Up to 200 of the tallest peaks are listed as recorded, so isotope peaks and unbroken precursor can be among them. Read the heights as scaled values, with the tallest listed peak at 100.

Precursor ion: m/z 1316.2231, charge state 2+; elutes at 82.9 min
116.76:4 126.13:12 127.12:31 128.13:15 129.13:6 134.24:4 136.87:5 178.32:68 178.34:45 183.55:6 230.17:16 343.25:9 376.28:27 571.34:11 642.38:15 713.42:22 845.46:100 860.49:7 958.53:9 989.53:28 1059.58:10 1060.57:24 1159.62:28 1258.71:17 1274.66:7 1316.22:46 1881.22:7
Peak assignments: y(1) = 376.28, y(5) = 845.46, y(6) = 958.53, y(7) = 1059.58, y(9) = 1274.66, b(1) = 343.25, b(3) = 571.34, b(4) = 642.38, b(5) = 713.42, b(6) = 860.49, b(7) = 989.53, b(8) = 1060.57, b(9) = 1159.62, b(10) = 1258.71, parent++ = 1316.22, whole tag = 230.17, reporter = 126.13, reporter = 127.12, reporter = 128.13, reporter = 129.13
Match: [TMT6plex]-INNAAFEAVVVTNTIPQEDK[TMT6plex]
Posterior probability: 99%
Modifications: a TMT 6/10/11-plex tag on the N-terminus and a TMT 6/10/11-plex tag on K20
Matched intensity: 76%
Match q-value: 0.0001
From protein: Ribose-phosphate pyrophosphokinase 2 (PRPS2, P11908)
Location: 261-280
Precursor neutral mass: 2630.432 Da
Stretches of unproven order: T12-N13, P16-D19

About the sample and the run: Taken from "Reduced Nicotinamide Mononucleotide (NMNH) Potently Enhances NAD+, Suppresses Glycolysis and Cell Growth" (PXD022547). The sample derives from Homo sapiens. Recorded for this sample: material: cultured cells. Protease for the digest: trypsin. Acquired on Orbitrap Fusion Lumos with HCD.